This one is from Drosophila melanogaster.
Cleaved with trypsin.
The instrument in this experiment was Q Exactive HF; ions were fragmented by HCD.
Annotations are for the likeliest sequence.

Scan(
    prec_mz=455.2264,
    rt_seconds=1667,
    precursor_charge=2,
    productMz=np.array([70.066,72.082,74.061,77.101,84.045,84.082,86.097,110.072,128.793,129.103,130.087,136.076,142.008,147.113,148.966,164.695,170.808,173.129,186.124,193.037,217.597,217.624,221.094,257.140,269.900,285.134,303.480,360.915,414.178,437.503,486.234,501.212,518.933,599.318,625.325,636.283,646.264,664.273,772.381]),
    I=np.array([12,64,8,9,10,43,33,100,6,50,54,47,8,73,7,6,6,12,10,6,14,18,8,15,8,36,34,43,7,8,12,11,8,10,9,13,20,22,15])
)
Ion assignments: {"147.113": "y1", "625.325": "y5", "772.381": "y6", "285.134": "b2", "414.178": "b3", "501.212": "b4", "664.273": "b5", "129.103": "y1-18", "130.087": "y1-17", "646.264": "b5-18", "257.140": "a2", "636.283": "a5", "72.082": "V immonium", "84.045": "E-18 immonium", "84.082": "K-17 immonium", "110.072": "H immonium", "136.076": "Y immonium"}
Interpretation: HFESYVK (confident, 99%)
Mods: none; Error: -1.1 ppm; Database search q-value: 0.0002; Organism: Drosophila melanogaster; Neutral mass: 908.438 Da